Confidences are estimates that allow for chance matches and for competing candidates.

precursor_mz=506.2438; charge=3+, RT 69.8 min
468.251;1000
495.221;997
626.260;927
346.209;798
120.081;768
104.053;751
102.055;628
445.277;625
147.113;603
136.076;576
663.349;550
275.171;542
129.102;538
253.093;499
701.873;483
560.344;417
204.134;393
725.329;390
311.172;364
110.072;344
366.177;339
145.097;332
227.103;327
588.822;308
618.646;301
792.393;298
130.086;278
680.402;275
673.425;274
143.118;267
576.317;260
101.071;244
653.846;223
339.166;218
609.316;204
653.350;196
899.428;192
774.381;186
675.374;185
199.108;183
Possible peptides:
1. DHIEMVESMVAAGK - almost certain
Modified residues: none
Chemical formula: C63H105N17O22S2
Calculated mass: 1515.7062 Da
Precursor mass error: +2.3 ppm
Backbone bonds with an ion: 12 of 13
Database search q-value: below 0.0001
Species: Mus musculus
Precursor neutral mass: 1515.710 Da
Identified fragments:
468.251;1000 <n/a>
495.221;997 <b4>
626.260;927 <b5>
346.209;798 <y4>
120.081;768 <n/a>
104.053;751 <immonium M>
102.055;628 <immonium E>
445.277;625 <y5>
147.113;603 <y1>
136.076;576 <n/a>
663.349;550 <y7>
275.171;542 <y3>
129.102;538 <y1-H2O>
253.093;499 <b2>
701.873;483 <n/a>
560.344;417 <n/a>
204.134;393 <y2>
725.329;390 <b6>
311.172;364 <n/a>
110.072;344 <immonium H>
366.177;339 <b3>
145.097;332 <n/a>
227.103;327 <n/a>
588.822;308 <n/a>
618.646;301 <n/a>
792.393;298 <y8>
130.086;278 <y1-NH3>
680.402;275 <n/a>
673.425;274 <n/a>
143.118;267 <n/a>
576.317;260 <y6>
101.071;244 <n/a>
653.846;223 <n/a>
339.166;218 <n/a>
609.316;204 <n/a>
653.350;196 <n/a>
899.428;192 <n/a>
774.381;186 <y8-H2O>
675.374;185 <n/a>
199.108;183 <n/a>

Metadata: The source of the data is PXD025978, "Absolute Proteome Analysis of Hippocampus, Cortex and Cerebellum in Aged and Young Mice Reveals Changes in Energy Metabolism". Origin (species): Mus musculus. Recorded for this sample: strain: C57BL/10J; extract: SDS lysate, MED FASP LysC and trypsin digest. The enzyme used for digestion was trypsin. MS/MS on Q Exactive HF, fragmentation by HCD.